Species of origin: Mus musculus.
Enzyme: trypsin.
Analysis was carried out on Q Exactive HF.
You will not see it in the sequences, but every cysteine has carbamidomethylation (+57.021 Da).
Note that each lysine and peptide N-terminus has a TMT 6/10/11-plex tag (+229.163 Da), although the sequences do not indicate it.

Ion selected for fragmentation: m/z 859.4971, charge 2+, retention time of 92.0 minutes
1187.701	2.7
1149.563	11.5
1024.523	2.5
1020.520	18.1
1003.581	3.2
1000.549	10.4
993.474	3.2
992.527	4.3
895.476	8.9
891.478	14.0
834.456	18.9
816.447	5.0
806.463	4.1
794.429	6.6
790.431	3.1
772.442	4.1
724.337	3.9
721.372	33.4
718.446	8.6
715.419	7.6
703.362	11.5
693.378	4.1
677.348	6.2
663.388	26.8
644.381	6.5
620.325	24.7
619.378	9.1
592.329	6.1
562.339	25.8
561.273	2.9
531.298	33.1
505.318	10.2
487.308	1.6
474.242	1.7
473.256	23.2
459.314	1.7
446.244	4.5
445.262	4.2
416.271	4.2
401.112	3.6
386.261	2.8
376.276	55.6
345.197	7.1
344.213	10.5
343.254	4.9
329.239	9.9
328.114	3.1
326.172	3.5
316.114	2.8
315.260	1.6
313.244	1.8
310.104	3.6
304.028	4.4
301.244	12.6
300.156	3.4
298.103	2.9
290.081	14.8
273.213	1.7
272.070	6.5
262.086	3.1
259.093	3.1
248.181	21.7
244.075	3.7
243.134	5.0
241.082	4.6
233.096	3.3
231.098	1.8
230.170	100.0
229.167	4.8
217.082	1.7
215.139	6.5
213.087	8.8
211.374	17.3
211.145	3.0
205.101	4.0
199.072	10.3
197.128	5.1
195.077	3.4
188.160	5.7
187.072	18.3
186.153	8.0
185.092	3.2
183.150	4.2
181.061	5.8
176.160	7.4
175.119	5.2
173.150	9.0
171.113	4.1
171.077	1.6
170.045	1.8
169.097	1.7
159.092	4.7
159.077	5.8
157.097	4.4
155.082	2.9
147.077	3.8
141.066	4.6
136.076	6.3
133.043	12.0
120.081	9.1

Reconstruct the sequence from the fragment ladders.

Precursor neutral mass is 1716.980 Da (m/z 859.4971, charge state 2+).

y series, C-terminal end first, starting from the mass of water plus a proton (19.018):
y1 376.276: +357.258 = K(+229.16)
y3 619.378: +243.102 = a mass that would fit D + Q, or E + N, or G + W
y4 718.446: +99.068 = V
y ion 1003.581: +285.135 = a mass that would fit E + R, or V + W
y ion 1187.701: +184.120 = a mass that would fit A + L/I
Delta mass, final y ion to intact peptide (MH+): 530.29 = a mass that would fit D + W, after taking off the terminal +229.16

b ions read from the N-terminal end; the starting point is a proton (1.007):
b1 329.239: +328.232 = V with the terminal +229.16
b2 416.271: +87.032 = S
b3 531.298: +115.027 = D
b4 644.381: +113.083 = L/I
b5 715.419: +71.038 = A
b6 772.442: +57.023 = G
b8 1000.549: +228.107 = a mass that would fit D + L/I, or E + V, or M + P

What the steps support is VSDLAG<228.107>V<243.102>K; they leave the rest open. L = Leu or Ile.

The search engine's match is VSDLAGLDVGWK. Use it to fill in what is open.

228.107 = LD (calculated 228.111)
243.102 = GW (calculated 243.101)
Its calculated mass is 1716.982 Da, and the precursor gives 1716.980.

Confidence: 0.99
Peak identities:
imm. W: 159.092
intact tag: 230.170
int(DLA): 300.156
a(1): 301.244
b(1): 329.239
y(1): 376.276
b(2): 416.271
b(3): 531.298
y(3): 619.378
b(4): 644.381
b(5): 715.419
y(4): 718.446
b(6): 772.442
y(5)-NH3: 816.447
b(8): 1000.549
y(7): 1003.581
y(9): 1187.701
Likely interfering peptide: NEFTLGEECELETMTGEK (3+, m/z 859.08): b(2) 473.256, y(2) 505.318, y(3) 562.339, b(3) 620.325, y(4) 663.388, b(4) 721.372, y(5) 794.429, b(5) 834.456, b(6) 891.478, y(6) 895.476, b(7) 1020.520, y(7) 1024.523, b(8) 1149.563